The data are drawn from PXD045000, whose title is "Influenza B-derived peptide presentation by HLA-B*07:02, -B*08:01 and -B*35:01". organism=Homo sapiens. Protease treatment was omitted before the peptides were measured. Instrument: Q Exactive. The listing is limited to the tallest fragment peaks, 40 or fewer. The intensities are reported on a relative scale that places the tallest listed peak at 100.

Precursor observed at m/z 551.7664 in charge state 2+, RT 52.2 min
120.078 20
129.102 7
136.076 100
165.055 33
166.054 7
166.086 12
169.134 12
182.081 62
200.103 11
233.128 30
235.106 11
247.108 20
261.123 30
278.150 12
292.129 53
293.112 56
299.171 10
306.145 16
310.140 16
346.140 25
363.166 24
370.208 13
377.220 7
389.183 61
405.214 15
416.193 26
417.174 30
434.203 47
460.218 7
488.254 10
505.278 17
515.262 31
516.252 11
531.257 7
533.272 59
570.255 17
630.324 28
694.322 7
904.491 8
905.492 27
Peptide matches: {"QAYAVPYQY": "confident, 99%"}
Modified residues: none; Formula: C53H71N11O15; Calculated monoisotopic mass: 1101.5131 Da; Mass error: +4.7 ppm; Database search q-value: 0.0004; From protein: Pleckstrin homology domain-containing family B member 2 (PLEKHB2, Q96CS7); Taxon: Homo sapiens; Stretches of unproven order: Q1-A2
Labelled peaks:
m/z 136.076: imm(Y)
m/z 182.081: y(1)
m/z 389.183: internal PYQ
m/z 533.272: b(5)
m/z 293.112: y(2)-NH3
m/z 292.129: y(2)-H2O
m/z 434.203: b(4)
m/z 515.262: b(5)-H2O
m/z 233.128: internal PY-CO
m/z 417.174: b(4)-NH3
m/z 261.123: internal PY
m/z 630.324: b(6)
m/z 416.193: b(4)-H2O
m/z 346.140: b(3)-NH3
m/z 363.166: b(3)
m/z 570.255: y(4)
m/z 505.278: a(5)
m/z 310.140: y(2)
m/z 306.145: internal AYA
m/z 405.214: internal AYAV
m/z 200.103: b(2)
m/z 235.106: internal AY